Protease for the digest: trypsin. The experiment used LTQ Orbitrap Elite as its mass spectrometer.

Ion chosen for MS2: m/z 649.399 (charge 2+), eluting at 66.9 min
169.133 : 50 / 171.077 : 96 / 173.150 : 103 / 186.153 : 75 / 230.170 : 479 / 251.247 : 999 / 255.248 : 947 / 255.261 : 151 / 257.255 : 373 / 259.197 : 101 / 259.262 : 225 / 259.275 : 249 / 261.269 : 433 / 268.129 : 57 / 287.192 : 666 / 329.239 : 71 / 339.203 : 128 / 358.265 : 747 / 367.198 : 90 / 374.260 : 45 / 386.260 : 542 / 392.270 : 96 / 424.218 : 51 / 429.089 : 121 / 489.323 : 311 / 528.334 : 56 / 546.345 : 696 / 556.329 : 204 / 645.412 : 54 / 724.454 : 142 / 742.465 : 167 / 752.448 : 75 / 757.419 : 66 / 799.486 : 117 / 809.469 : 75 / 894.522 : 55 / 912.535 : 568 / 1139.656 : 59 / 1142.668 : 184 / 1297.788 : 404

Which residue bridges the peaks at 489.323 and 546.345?
It works out to 57.022, which fits glycine (G) (residue mass 57.021).

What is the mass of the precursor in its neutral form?
The neutral mass is 1296.783 Da, from (m/z − 1.00728) × 2.

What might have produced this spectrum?
[+229.1629]-GVP[+15.9949]GPVGP[+15.9949]K[+229.1629] (fairly high, 90%)

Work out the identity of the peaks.
a2 358.265; y3 546.345; b1 287.192; y7 912.535; b2 386.260; intact tag 230.170; parent 1297.788; y2 489.323; b4 556.329; y5 742.465; a6 724.454; y6 799.486; a1 259.197; int P[+15.9949]G 171.077; int VP[+15.9949]GP 367.198; b6 752.448; b7 809.469; int P[+15.9949]GP 268.129; y3-H2O 528.334; y4 645.412; int P[+15.9949]GPVG 424.218

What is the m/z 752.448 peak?
At m/z 752.448: b6, corresponding to the first 6 residues (GVPGPV), charge 1+.

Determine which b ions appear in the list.
b1, b2, b4, b6 and b7.

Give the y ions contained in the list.
y2, y3, y4, y5, y6 and y7.

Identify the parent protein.
Collagen, type I, alpha 1a (A0A3Q2CSU4), residues 496 to 504; the same sequence is also encoded elsewhere (other genes: 2).